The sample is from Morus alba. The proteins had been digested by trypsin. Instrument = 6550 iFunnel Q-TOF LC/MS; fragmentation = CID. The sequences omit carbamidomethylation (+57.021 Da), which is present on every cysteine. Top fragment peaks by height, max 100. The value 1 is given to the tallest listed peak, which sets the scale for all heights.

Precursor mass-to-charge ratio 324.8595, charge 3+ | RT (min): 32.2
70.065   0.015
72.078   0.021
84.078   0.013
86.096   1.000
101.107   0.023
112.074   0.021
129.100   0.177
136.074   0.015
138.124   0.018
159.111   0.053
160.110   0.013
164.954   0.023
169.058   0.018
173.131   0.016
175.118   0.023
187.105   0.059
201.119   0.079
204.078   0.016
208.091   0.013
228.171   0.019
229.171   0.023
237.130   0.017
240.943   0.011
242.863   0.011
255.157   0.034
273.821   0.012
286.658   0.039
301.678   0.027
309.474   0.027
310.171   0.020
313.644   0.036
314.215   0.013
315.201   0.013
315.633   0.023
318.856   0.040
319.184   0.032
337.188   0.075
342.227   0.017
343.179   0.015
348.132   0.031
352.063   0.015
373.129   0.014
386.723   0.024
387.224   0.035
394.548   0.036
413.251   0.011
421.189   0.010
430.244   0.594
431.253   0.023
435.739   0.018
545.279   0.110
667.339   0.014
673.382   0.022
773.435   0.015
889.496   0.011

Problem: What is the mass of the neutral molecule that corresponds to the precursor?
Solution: Applying (m/z − 1.00728) × 3 yields 971.557 Da.

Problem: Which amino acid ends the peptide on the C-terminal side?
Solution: Arginine [R].

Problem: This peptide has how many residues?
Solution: Number of residues: 8.

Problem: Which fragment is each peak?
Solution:
  175.118 y1 +R
  545.279 y4 +PSW
  673.382 y5 +K
  337.188 y5++
  386.723 y6++ +V
  430.244 y7++ +S
  201.119 b2 +IS
  173.131 a2
  318.856 prec-H2O+++
  319.184 prec-NH3+++
  159.111 internal SV-CO
  187.105 internal SV
  315.201 internal SVK
  70.065 imm(P)
  72.078 imm(V)
  86.096 imm(L/I)
  101.107 imm(K)

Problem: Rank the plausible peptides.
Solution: ISVKPSWR 95%

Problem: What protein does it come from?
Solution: 60S ribosomal protein L32-1 (L484_015831, W9RDP8, Morus notabilis), residues 27 to 34.

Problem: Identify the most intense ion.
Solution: m/z 86.096 = imm(L/I); the immonium ion of leucine or isoleucine.

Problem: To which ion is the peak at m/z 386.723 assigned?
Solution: The ion observed at m/z 386.723 is y6++. It represents the last 6 residues (VKPSWR), charge 2+.